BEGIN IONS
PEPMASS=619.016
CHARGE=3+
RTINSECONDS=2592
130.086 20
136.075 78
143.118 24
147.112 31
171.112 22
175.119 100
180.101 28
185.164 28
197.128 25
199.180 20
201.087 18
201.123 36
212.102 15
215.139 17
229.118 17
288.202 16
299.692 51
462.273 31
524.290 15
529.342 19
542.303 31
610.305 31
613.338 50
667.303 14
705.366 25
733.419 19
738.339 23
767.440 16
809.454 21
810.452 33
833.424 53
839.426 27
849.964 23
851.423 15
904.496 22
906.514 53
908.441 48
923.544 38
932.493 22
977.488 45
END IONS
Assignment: RVGGATYQVPVEVRPAR
Reliability: 0.90
Alternative assignments: -
Calculated monoisotopic mass: 1854.0224 Da; Order not fixed by the main ion series: V2-T6, P10-E12, V13-A16
Peak labels: 136.08 [imm Y], 175.12 [y1], 197.13 [VP internal], 201.12 [VE-CO internal], 229.12 [VE internal], 299.69 [y5 2+], 462.27 [y8 2+], 524.29 [b6-H2O], 542.30 [b6], 613.34 [p-NH3 3+], 705.37 [b7], 809.45 [y7-NH3], 833.42 [b8], 849.96 [y16 2+], 904.50 [a9], 906.51 [y8-NH3], 923.54 [y8], 932.49 [b9]

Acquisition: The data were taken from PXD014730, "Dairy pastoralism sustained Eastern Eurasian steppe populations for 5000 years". Sample details: organism: Homo sapiens (ancient); material: dental calculus; extract: demineralized, SP3 protein extraction. Protease used: trypsin. MS/MS acquired on Q Exactive.